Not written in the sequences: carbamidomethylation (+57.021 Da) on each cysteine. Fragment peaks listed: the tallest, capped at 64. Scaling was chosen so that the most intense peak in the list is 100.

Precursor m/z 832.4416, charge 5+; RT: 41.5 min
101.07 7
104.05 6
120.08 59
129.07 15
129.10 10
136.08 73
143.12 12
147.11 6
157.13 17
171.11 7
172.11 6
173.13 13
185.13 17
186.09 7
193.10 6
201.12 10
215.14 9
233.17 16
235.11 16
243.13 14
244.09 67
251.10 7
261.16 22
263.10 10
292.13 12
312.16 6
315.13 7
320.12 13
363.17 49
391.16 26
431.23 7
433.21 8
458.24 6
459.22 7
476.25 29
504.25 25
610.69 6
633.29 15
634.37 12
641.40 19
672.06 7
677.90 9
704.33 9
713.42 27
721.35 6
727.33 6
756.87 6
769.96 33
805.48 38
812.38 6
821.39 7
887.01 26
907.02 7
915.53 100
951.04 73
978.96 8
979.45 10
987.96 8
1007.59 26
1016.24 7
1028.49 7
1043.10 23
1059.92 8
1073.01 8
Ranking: {"AGDFLEANYMNLQRSYTVAIAGYALAQMGRLKGPLLNK": 0.99}
Modified residues: none; Calculated monoisotopic mass: 4157.1554 Da; Mass error: +3.9 ppm; Intensity explained: 92%; Bond coverage: 22 of 37; Protein: Complement C3 (C3, P01024); Taxon: Homo sapiens
Ion assignments:
101.07 7 a_2
104.05 6 immonium M
120.08 59 immonium F
129.07 15 b_2
129.10 10 y_1-H2O
136.08 73 immonium Y
143.12 12 internal-VA-CO
147.11 6 y_1
157.13 17 internal-AI-CO
171.11 7 internal-VA
172.11 6 unassigned
173.13 13 internal-TV-CO
185.13 17 internal-AI
186.09 7 internal-AN
193.10 6 unassigned
201.12 10 internal-TV
215.14 9 internal-LE-CO
233.17 16 unassigned
235.11 16 internal-YA
243.13 14 internal-LE
244.09 67 b_3
251.10 7 internal-SY
261.16 22 y_2
263.10 10 internal-DF
292.13 12 internal-AGY
312.16 6 unassigned
315.13 7 internal-EAN
320.12 13 internal-GDF
363.17 49 a_4
391.16 26 b_4
431.23 7 unassigned
433.21 8 internal-GDFL
458.24 6 unassigned
459.22 7 unassigned
476.25 29 a_5
504.25 25 b_5
610.69 6 y_17^3+
633.29 15 b_6
634.37 12 y_18^3+
641.40 19 y_6
672.06 7 y_19^3+
677.90 9 y_12^2+
704.33 9 b_7
713.42 27 y_13^2+
721.35 6 unassigned
727.33 6 unassigned
756.87 6 unassigned
769.96 33 y_14^2+
805.48 38 y_15^2+
812.38 6 b_14^2+
821.39 7 unassigned
887.01 26 y_16^2+
907.02 7 y_17-NH3^2+
915.53 100 y_17^2+
951.04 73 y_18^2+
978.96 8 unassigned
979.45 10 b_17-NH3^2+
987.96 8 b_17^2+
1007.59 26 y_19^2+
1016.24 7 y_28^3+
1028.49 7 b_18-H2O^2+
1043.10 23 y_20^2+
1059.92 8 y_29^3+
1073.01 8 b_19^2+

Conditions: Biological source: Homo sapiens. Sample conditions: material: blood plasma; clinical group: obesity; extract: undepleted plasma digest. Proteins were cut into peptides with trypsin. Fragmentation was carried out by HCD.